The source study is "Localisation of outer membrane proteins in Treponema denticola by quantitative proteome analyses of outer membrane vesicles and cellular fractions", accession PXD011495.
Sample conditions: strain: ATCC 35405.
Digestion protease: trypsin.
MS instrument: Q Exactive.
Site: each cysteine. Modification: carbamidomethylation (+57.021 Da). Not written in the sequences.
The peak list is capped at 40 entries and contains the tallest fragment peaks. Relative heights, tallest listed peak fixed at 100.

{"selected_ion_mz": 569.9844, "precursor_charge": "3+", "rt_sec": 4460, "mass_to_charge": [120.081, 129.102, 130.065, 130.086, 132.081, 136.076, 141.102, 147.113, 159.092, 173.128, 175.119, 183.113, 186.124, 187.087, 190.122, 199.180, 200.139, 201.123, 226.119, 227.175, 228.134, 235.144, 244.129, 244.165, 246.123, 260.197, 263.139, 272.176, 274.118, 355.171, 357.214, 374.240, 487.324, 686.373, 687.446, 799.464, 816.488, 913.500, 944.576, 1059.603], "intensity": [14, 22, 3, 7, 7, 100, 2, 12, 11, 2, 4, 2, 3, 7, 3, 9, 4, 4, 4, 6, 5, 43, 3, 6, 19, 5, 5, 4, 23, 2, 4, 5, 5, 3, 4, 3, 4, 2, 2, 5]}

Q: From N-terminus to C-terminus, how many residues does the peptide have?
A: A total of 14 residues.

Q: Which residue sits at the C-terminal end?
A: K, that is, lysine.

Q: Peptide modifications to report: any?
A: No.

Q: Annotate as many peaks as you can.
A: 147.113 -> y1 +K, 260.197 -> y2 +I, 374.240 -> y3 +N, 487.324 -> y4 +L, 244.165 -> y4++, 687.446 -> y6 +SL, 816.488 -> y7 +E, 944.576 -> y8 +K, 1059.603 -> y9 +D, 263.139 -> b2 +YV, 129.102 -> y1-H2O, 130.086 -> y1-NH3, 357.214 -> y3-NH3, 235.144 -> a2, 173.128 -> SL-CO internal, 183.113 -> SL-H2O internal, 199.180 -> LL-CO internal, 200.139 -> LN-CO internal, 201.123 -> SL internal, 227.175 -> LL internal, 228.134 -> LN internal, 244.129 -> DK internal, 246.123 -> SW-CO internal, 274.118 -> SW internal, 136.076 -> imm(Y), 159.092 -> imm(W)

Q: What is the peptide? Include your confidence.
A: YVSWIDKESLLNIK
Probability: 99%

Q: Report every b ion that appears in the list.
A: b2.

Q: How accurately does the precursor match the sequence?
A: The calculated m/z equals 569.9821; accordingly, the error equals +4.1 ppm.

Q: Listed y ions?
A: y1, y2, y3, y4, y6, y7, y8 and y9.

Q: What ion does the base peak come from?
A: m/z 136.076 is assigned as imm(Y), that is, the immonium ion of tyrosine.